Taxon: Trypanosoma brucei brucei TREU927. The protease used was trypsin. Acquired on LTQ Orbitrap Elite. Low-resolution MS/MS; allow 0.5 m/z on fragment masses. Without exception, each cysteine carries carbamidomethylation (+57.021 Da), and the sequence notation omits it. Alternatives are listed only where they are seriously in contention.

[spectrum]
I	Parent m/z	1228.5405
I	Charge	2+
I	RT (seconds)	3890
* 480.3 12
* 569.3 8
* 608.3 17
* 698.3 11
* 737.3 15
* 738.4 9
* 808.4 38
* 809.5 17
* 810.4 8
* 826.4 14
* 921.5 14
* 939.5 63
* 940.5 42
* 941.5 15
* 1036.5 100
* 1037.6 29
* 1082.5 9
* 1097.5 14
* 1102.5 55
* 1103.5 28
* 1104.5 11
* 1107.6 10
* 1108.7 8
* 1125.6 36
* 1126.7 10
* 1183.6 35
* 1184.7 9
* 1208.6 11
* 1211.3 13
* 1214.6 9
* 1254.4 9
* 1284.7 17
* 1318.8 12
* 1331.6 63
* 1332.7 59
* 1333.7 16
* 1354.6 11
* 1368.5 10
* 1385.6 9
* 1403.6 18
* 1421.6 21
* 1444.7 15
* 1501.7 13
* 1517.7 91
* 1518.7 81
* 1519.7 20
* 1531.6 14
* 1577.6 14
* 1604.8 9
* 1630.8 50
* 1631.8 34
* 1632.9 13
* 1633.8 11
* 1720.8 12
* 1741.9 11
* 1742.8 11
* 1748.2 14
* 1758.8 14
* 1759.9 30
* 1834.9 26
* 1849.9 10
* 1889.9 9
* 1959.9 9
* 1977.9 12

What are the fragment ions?
b4-H2O at 480.3, b5 at 569.3, y5 at 608.3, b6 at 698.3, y6 at 737.3, y6 13C at 738.4, y7 at 808.4, b7 at 826.4, b8-H2O or y8-H2O at 921.5, b8 or y8 at 939.5, y9 at 1102.5, y9 13C at 1103.5, b9-H2O at 1107.6, b9-H2O 13C at 1108.7, b9 at 1125.6, b9 13C at 1126.7, b10-H2O at 1208.6, y11 at 1331.6, y11 13C at 1332.7, b11 at 1354.6, y12 at 1517.7, y12 13C at 1518.7, y13 at 1630.8, y13 13C at 1631.8, y14-NH3 at 1741.9, y14-NH3 13C at 1742.8, y14 at 1758.8

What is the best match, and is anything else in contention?
(-17.03)-QKEEAEQLWTQYMAECSDVK
Assignment confidence: secure, 99%
Other possibilities: n/a

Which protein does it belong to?
Large ribosomal subunit protein uL29m (Tb09.160.5240, Q38EM7), residues 184 to 203.

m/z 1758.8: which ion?
The signal at m/z 1758.8 is annotated y14: the last 14 residues (QLWTQYMAECSDVK), charge 1+.